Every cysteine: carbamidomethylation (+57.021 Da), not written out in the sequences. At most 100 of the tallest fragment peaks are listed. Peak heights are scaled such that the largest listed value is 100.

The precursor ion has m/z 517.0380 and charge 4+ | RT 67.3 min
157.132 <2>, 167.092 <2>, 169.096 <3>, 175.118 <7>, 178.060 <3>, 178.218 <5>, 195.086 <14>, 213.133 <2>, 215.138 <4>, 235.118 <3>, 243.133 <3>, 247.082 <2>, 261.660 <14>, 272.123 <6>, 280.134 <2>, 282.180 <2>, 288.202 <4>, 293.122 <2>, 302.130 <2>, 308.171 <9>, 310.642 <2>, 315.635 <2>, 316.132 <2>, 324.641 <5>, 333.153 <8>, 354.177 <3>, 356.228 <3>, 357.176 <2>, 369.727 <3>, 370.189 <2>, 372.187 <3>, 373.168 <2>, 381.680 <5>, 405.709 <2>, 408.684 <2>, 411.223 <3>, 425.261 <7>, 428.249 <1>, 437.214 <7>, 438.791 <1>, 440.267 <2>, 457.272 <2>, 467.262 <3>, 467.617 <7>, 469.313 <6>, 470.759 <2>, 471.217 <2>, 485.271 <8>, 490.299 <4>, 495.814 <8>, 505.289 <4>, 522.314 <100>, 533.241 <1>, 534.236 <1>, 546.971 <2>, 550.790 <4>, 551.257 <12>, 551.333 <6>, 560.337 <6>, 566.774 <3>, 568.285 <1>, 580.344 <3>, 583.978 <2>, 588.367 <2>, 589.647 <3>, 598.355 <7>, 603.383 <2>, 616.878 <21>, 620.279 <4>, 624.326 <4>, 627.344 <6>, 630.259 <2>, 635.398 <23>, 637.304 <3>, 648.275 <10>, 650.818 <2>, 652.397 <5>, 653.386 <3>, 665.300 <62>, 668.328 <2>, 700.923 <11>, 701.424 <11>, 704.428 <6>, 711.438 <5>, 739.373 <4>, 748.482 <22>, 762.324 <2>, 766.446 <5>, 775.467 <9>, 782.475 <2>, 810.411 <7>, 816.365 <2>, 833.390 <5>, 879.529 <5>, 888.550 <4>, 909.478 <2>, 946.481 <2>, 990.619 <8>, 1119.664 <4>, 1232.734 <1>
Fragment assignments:
m/z 175.12: y1
m/z 288.20: y2
m/z 425.26: y3
m/z 213.13: y3²⁺
m/z 522.31: y4
m/z 261.66: y4²⁺
m/z 635.40: y5
m/z 748.48: y6
m/z 990.62: y7
m/z 495.81: y7²⁺
m/z 1119.66: y8
m/z 560.34: y8²⁺
m/z 616.88: y9²⁺
m/z 652.40: y10²⁺
m/z 700.92: y11²⁺
m/z 467.62: y11³⁺
m/z 195.09: b2
m/z 308.17: b3
m/z 437.21: b4
m/z 551.26: b5
m/z 665.30: b6
m/z 333.15: b6²⁺
m/z 381.68: b7²⁺
m/z 833.39: b8
m/z 946.48: b9
m/z 505.29: y4-NH3
m/z 551.33: y8-H2O²⁺
m/z 533.24: b5-H2O
m/z 648.28: b6-NH3
m/z 324.64: b6-NH3²⁺
m/z 373.17: b7-NH3²⁺
m/z 816.37: b8-NH3
m/z 408.68: b8-NH3²⁺
m/z 650.82: b11-NH3²⁺
m/z 167.09: a2
m/z 637.30: a6
m/z 169.10: internal PA
m/z 215.14: internal LE-CO
m/z 235.12: internal PH
m/z 243.13: internal LE
m/z 282.18: internal PAL
m/z 354.18: internal EK(gg)-H2O
m/z 356.23: internal K(gg)L
m/z 357.18: internal LEN
m/z 372.19: internal EK(gg)
m/z 411.22: internal PALE
m/z 467.26: internal LEK(gg)-H2O
m/z 469.31: internal K(gg)LL
m/z 471.22: internal LENN
m/z 485.27: internal LEK(gg)
m/z 598.36: internal LEK(gg)L
m/z 766.45: internal PALEK(gg)L
m/z 701.42: y11²⁺ iso1
Likeliest peptide: GHLENNPALEK(gg)LLPHIR (prob. 0.99)
Modifications: a diglycine remnant of ubiquitin on K11
Calculated monoisotopic mass: 2064.1229 Da
Backbone bonds with an ion: 15 of 16
Taxon: Homo sapiens
Measured neutral mass: 2064.123 Da
Order taken from the database: G1-H2

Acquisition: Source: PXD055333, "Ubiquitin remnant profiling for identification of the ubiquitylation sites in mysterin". Origin (species): Homo sapiens. Sample conditions: strain: HEK293T; material: cells; genotype: mysterin RING finger mutant (H4014N) overexpression; extract: K-ε-GG ubiquitin remnant peptide enrichment. Digestion was done with trypsin. Instrument: Orbitrap Fusion Lumos (fragmentation by HCD).